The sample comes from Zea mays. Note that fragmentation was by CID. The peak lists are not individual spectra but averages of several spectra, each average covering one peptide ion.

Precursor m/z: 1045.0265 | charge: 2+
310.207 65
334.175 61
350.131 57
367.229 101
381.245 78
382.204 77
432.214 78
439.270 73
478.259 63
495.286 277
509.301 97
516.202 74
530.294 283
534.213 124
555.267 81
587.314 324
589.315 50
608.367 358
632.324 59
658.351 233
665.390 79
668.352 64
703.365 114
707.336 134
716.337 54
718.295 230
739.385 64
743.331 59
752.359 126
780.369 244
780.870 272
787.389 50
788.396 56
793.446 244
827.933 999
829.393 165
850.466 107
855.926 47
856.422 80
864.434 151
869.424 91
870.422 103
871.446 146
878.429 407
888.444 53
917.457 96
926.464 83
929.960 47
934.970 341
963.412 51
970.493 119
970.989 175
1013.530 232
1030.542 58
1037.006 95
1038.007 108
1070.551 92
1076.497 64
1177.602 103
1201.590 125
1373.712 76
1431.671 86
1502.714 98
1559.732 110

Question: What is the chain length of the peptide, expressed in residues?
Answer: Length: 21 residues.

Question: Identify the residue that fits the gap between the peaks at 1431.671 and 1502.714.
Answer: The gap comes to 71.043. The residue that fits is alanine (A), residue mass 71.037.

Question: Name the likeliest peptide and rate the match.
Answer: IPNAVLGQGYGMTEAGPVLAM
Confidence: 0.99
Also possible: none close

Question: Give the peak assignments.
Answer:
608.367	b6
587.314	y6
530.294	y5
495.286	b5
793.446	b8
658.351	y7
1013.530	b10
1201.590	b12
1559.732	b16
850.466	b9
870.422	y9-H2O
367.229	int GPVL
1502.714	b15
1070.551	b11
1431.671	b14
665.390	b7
381.245	int PVLA
382.204	int PNAV
310.207	int PVL
1076.497	y11
478.259	b5-NH3
334.175	y3
888.444	y9
787.389	y8

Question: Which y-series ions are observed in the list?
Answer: y3, y5, y6, y7, y8, y9 and y11.

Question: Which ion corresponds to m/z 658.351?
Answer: The ion observed at m/z 658.351 is y7. It represents the last 7 residues (AGPVLAM), charge 1+.